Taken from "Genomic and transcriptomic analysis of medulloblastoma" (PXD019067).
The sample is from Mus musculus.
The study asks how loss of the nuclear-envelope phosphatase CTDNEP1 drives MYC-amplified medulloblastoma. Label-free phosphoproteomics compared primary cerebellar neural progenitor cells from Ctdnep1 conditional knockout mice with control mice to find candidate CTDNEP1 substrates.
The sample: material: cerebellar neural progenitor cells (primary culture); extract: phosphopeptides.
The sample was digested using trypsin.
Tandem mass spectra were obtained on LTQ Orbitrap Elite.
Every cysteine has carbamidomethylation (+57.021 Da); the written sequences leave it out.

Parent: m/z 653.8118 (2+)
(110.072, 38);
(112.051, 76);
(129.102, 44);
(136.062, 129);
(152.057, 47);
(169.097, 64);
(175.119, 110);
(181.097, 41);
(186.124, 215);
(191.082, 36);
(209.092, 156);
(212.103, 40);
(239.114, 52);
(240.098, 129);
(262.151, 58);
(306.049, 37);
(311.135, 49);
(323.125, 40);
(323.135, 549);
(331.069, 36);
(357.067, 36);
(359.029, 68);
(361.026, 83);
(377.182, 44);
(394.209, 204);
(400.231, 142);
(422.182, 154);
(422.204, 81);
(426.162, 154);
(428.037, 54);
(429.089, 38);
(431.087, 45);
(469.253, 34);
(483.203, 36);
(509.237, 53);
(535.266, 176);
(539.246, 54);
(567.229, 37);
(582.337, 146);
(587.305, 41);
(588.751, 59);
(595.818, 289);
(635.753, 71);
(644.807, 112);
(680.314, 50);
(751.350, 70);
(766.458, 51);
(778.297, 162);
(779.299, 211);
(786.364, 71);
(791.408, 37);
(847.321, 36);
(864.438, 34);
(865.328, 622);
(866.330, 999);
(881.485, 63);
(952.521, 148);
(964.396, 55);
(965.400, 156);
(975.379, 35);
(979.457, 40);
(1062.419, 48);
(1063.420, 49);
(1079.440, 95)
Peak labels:
- y1, 175.119
- b2-H2O, 239.114
- b2-NH3, 240.098
- b3-NH3, 311.135
- y3, 400.231
- b4-NH3, 426.162
- y4-H3PO4, 469.253
- b5-NH3, 539.246
- y4, 567.229
- y5-H3PO4, 582.337
- prec-H2O(2+), 644.807
- y5, 680.314
- y6, 751.350
- y7-H3PO4, 766.458
- y7, 864.438
- y8-H3PO4, 881.485
- y9-H3PO4, 952.521
- y8, 979.457
Top candidate: QQADLALS(ph)PQR
Confidence: confident, 99%
Modifications: phosphorylation on S8
Elemental formula: C51H88N17O21P
Theoretical neutral mass: 1305.6078 Da
Share of listed intensity explained: 20%
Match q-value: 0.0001
Species: Mus musculus
Observed mass: 1305.609 Da